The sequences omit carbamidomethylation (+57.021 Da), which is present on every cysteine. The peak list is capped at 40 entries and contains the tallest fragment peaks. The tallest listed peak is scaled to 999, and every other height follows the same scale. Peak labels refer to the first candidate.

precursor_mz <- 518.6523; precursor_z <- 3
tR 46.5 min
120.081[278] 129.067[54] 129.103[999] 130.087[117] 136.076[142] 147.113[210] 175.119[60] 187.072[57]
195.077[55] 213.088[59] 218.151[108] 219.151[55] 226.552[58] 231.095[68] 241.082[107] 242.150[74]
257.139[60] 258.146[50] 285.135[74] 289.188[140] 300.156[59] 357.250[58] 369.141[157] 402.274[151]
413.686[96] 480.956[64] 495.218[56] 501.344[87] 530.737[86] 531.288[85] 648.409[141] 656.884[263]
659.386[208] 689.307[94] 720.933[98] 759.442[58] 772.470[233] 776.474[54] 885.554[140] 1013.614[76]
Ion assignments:
175.12  y1
531.29  y4
659.39  y5
772.47  y6
885.55  y7
1013.61  y8
656.88  y11^2
720.93  y12^2
480.96  y12^3
300.16  internal GEL
Proposed sequence: LKGELQIIKENLR 0.99
PTMs: none | Elemental formula: C69H124N20O20 | Calculated mass: 1552.9301 Da | Precursor error: +3.2 ppm | Explained intensity: 25% | Organism: Fervidobacterium pennivorans | Residues whose order the peaks leave open: G3-L5, E10-L12
Likely co-fragmented peptide: EEQFVLAAK (2+), giving y1 147.11, y2 218.15, y3 289.19, y4 402.27, y5 501.34, y6 648.41, y7 776.47

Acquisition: Organism(s): Fervidobacterium pennivorans DSM 9078. The study asks which enzymes the thermophilic anaerobe Fervidobacterium pennivorans DSM 9078 uses to degrade chicken feather keratin. Cells were grown with feather or glucose as the sole carbon source, and both the cellular proteome and the exoproteome were analysed by label-free shotgun proteomics. The sample: strain: DSM 9078; genome: CP003260. The proteins were cleaved with trypsin. The mass spectrometer was Orbitrap Exploris 480.